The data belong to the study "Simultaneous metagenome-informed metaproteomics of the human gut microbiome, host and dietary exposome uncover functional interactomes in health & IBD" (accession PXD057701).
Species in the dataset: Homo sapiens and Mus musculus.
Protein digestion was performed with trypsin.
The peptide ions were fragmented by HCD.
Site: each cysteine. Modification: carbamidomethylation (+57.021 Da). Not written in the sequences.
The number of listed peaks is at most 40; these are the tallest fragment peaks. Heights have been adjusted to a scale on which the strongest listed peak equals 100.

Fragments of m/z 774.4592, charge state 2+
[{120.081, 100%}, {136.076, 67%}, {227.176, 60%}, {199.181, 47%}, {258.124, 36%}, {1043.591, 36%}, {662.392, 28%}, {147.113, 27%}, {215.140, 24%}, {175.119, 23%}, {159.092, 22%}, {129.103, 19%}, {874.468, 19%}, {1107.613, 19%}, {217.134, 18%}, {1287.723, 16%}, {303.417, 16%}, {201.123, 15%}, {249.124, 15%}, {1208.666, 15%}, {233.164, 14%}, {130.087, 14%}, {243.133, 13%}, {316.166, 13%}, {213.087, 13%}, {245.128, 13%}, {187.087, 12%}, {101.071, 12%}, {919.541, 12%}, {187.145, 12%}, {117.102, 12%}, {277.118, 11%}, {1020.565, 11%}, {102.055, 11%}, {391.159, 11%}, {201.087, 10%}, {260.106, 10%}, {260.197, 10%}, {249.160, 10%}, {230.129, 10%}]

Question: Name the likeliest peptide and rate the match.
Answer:
  LLLTSTGAGFIDVIK - secure

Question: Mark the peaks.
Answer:
147.113  y1+
260.197  y2+
919.541  y9+
1020.565  y10+
1107.613  y11+
1208.666  y12+
227.176  b2+
129.103  y1-H2O+
130.087  y1-NH3+
199.181  a2+
120.081  Imm-F

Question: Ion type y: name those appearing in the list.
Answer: y1, y2, y9, y10, y11 and y12.

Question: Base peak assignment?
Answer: What appears at m/z 120.081 is Imm-F, namely the immonium ion of phenylalanine.

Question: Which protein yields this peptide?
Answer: Chitinase-like protein 4 (Chil4, Q91Z98, Mus musculus), residues 178 to 192.

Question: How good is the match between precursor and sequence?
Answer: The m/z should be 774.4558 in theory, so the error is +4.4 ppm.